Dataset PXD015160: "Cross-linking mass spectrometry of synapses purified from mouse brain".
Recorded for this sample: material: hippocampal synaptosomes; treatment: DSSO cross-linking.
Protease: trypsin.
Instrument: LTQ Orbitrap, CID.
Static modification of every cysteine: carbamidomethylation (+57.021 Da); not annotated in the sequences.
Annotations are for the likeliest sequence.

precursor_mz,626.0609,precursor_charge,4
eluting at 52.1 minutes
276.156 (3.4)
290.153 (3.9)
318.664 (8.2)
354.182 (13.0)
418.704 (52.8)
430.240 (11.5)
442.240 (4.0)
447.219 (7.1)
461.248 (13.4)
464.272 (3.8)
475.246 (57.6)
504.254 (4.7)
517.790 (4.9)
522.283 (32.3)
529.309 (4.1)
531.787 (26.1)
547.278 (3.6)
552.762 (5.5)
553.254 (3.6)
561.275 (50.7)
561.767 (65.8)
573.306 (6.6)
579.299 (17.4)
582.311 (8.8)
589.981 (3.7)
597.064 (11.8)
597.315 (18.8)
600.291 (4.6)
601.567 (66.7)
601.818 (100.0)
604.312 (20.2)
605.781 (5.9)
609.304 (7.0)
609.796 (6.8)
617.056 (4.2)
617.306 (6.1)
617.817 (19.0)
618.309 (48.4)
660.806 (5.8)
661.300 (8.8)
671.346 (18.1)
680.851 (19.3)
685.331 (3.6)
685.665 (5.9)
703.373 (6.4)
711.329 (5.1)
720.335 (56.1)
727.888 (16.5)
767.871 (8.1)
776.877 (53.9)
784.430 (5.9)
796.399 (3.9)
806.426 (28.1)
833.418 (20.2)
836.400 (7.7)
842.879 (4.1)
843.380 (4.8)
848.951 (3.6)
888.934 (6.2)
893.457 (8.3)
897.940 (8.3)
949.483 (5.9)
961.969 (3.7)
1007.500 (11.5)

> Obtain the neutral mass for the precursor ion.
(m/z − 1.00728) × 4 = 2500.214 Da.

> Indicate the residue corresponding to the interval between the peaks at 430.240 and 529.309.
The difference is 99.069, which corresponds to valine (V), residue mass 99.068.

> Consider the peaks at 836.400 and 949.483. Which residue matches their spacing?
The gap amounts to 113.083; the matching residue is leucine or isoleucine (L/I) at residue mass 113.084.

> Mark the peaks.
ion	m/z
b5²⁺	290.153
b6²⁺	318.664
b7²⁺	354.182
b8²⁺	418.704
y4	430.240
b4	442.240
b9²⁺	475.246
y10²⁺	522.283
y5	529.309
b10²⁺	531.787
b11-H2O²⁺	573.306
b5	579.299
b11²⁺	582.311
b16³⁺	600.291
parent-H3PO4⁴⁺	601.567
parent-H3PO4⁴⁺+i	601.818
y11²⁺	605.781
b6-H2O	618.309
y12-H2O²⁺	660.806
y12-NH3²⁺	661.300
y13-H3PO4²⁺	671.346
b13-H3PO4²⁺	680.851
y7	703.373
y13-H2O²⁺	711.329
y13²⁺	720.335
y14-H3PO4²⁺	727.888
y14-H2O²⁺	767.871
y14²⁺	776.877
y15-H3PO4²⁺	784.430
y15²⁺	833.418
b8	836.400
y16-H3PO4²⁺	848.951
y16-H2O²⁺	888.934
y16²⁺	897.940
b9	949.483
y18²⁺	961.969

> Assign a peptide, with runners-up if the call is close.
ARVDHGAEIITQS(+79.97)PSRSSVASPR
Confidence in the match: 98%
Other possibilities: none

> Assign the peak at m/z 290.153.
The ion b5²⁺ accounts for m/z 290.153: the first 5 residues (ARVDH), charge 2+.

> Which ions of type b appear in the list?
b4, b5, b6, b7, b8, b9, b10, b11 and b16.

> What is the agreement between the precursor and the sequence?
Using the theoretical m/z of 626.0619, one obtains an error of -1.5 ppm.